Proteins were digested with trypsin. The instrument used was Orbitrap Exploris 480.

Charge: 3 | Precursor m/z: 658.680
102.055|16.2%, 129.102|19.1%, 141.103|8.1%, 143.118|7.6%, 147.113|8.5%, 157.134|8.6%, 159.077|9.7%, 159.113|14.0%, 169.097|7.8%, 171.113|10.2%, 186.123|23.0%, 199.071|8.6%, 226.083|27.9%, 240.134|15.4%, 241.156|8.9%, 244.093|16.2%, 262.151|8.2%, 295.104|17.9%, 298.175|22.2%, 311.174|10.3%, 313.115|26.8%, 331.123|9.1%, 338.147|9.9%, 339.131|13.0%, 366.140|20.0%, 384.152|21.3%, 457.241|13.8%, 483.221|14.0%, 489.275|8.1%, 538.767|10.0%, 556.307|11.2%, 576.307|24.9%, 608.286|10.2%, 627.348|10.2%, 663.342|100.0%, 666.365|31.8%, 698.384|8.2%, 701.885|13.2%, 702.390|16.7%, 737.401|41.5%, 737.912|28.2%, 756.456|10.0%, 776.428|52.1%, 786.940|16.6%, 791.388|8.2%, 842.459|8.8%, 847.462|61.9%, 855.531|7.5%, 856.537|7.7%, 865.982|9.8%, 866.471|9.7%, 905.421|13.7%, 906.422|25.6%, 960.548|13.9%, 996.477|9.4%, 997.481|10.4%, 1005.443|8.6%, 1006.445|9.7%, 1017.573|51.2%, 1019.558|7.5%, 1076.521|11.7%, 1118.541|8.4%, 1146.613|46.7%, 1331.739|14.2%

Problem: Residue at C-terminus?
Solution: It is arginine (R).

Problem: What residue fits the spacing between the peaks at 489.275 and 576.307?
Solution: Delta = 87.032; match: serine (S) (residue mass 87.032).

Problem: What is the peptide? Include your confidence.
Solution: ENSAVAAK[Carbamidomethyl]EGLALSSNISR
Assignment confidence: fairly confident

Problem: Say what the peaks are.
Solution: a1 at 102.055; internal-AV-CO at 143.118; internal-SA at 159.077; internal-AV at 171.113; b2-H2O at 226.083; b2 at 244.093; y2 at 262.151; b3-H2O at 313.115; b3 at 331.123; b4-H2O at 384.152; internal-AAK[Carbamidomethyl]E at 457.241; b5-H2O at 483.221; y4 at 489.275; y5 at 576.307; y6 at 663.342; y12^2 at 666.365; y13^2 at 701.885; y13^2 13C at 702.390; y14^2 at 737.401; y7 at 776.428; y15^2 at 786.940; b16-H2O^2 at 791.388; y8 at 847.462; y17^2 at 865.982; y9 at 960.548; b10-H2O at 996.477; b10-H2O 13C at 997.481; y10 at 1017.573; y11 at 1146.613; y12 at 1331.739

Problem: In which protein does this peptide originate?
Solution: Cytochrome b-c1 complex subunit 1, mitochondrial (COR1, P07256), residues 81 to 99.